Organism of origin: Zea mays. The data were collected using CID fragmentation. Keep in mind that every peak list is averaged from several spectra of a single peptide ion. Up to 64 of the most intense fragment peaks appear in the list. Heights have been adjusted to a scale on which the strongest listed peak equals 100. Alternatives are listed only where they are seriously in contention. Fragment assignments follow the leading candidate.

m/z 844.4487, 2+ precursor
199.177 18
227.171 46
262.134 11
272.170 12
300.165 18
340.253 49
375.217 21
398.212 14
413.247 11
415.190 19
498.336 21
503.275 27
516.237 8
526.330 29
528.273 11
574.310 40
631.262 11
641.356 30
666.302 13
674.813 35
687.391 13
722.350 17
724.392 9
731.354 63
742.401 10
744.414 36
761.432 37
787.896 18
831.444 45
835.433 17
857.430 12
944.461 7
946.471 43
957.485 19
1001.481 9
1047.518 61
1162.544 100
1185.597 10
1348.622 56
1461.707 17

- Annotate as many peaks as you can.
  1162.544 → y11
731.354 → y13 2+
1047.518 → y10
1348.622 → y12
340.253 → b3
227.171 → b2
831.444 → y8
946.471 → y9
574.310 → y5
744.414 → y7
674.813 → y12 2+
641.356 → b5
526.330 → b4
503.275 → y4
375.217 → y3
498.336 → a4
415.190 → internal LWD
300.165 → internal LW
787.896 → y14 2+
199.177 → a2
722.350 → y13-H2O 2+
1461.707 → y13
835.433 → precursor-H2O 2+
666.302 → y12-NH3 2+
687.391 → y6
272.170 → internal LW-CO
857.430 → b7
262.134 → y2
528.273 → internal LLWD
413.247 → internal LLW
742.401 → b6
1185.597 → b11
724.392 → b6-H2O
1001.481 → b9
516.237 → internal LWDT
944.461 → b8

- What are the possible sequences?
  - ILLWDTDSGLAQLDK [0.99]

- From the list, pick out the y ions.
  y2, y3, y4, y5, y6, y7, y8, y9, y10, y11, y12, y13 and y14.

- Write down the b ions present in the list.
  b2, b3, b4, b5, b6, b7, b8, b9 and b11.